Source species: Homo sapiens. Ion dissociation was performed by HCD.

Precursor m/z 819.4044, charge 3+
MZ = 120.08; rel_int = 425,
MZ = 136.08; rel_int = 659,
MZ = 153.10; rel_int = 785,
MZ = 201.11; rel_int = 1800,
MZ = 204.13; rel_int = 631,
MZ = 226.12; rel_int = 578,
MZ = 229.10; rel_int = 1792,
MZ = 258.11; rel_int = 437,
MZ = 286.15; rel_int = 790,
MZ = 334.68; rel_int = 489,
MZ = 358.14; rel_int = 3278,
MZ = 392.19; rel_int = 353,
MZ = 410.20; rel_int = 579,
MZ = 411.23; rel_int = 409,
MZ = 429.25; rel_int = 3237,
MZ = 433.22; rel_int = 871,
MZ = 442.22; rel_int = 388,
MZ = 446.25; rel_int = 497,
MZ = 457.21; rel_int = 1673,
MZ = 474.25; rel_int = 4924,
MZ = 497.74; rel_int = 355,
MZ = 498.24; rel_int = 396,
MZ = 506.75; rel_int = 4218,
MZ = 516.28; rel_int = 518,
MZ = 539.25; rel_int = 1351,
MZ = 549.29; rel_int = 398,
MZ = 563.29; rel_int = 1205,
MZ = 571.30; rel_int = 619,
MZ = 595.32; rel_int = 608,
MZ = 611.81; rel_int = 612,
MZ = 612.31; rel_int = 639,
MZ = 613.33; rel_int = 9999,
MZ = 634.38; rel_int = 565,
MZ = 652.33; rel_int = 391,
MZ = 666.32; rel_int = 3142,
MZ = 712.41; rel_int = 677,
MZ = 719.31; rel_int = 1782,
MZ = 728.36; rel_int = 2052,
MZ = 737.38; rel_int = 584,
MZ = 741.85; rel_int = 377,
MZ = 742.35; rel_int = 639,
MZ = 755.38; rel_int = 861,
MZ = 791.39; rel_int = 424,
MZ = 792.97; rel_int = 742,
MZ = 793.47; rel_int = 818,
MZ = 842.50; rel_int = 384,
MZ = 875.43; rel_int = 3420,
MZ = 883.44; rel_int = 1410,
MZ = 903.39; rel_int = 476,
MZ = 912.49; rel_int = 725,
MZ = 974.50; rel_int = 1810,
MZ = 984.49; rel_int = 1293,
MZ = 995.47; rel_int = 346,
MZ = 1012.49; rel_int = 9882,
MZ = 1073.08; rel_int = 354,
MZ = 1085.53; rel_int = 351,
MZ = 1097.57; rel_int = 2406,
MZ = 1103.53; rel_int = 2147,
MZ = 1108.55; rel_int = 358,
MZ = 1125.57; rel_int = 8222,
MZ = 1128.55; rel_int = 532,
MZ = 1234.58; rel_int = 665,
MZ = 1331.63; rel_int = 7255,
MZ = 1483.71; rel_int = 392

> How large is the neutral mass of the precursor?
2455.191 Da, calculated as (m/z − 1.00728) × 3.

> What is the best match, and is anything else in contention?
RGPYPPSQEIPMEVFDPSPQGK (prob. 99%)

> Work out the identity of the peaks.
120.08 = Imm-F, 136.08 = Imm-Y, 201.11 = int PM-CO, 204.13 = y2, 226.12 = int PQ, 229.10 = int PM, 258.11 = int QE, 286.15 = b5^2, 334.68 = b6^2, 358.14 = int PME, 410.20 = int PPSQ, 411.23 = y4-H2O, 429.25 = y4, 433.22 = b8-H2O^2, 442.22 = b8^2, 446.25 = a4, 457.21 = int PMEV, 474.25 = b4, 497.74 = b9-H2O^2, 498.24 = b9-H2O^2 M+1, 506.75 = b9^2, 516.28 = y5, 539.25 = int PPSQE, 563.29 = b10^2, 571.30 = b5, 595.32 = y6-H2O, 611.81 = b11^2, 612.31 = b11^2 M+1, 613.33 = y6, 652.33 = int PPSQEI, 666.32 = y12^2, 719.31 = int PMEVFD, 728.36 = y7, 737.38 = b7-H2O, 741.85 = b13^2, 742.35 = b13^2 M+1, 755.38 = b7, 791.39 = b14^2, 875.43 = y8, 883.44 = b8, 974.50 = y9, 984.49 = a9, 995.47 = b9-NH3, 1012.49 = b9, 1085.53 = y10-H2O, 1097.57 = a10, 1103.53 = y10, 1108.55 = b10-NH3, 1125.57 = b10, 1234.58 = y11, 1331.63 = y12

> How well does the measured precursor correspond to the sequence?
The error is +2.9 ppm, given a calculated m/z of 819.4020.

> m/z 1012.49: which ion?
The peak at m/z 1012.49 is b9: the first 9 residues (RGPYPPSQE), charge 1+.

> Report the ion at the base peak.
The peak at m/z 613.33 comes from y6, that is, the last 6 residues (PSPQGK), charge 1+.

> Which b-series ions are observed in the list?
b4, b5, b6, b7, b8, b9, b10, b11, b13 and b14.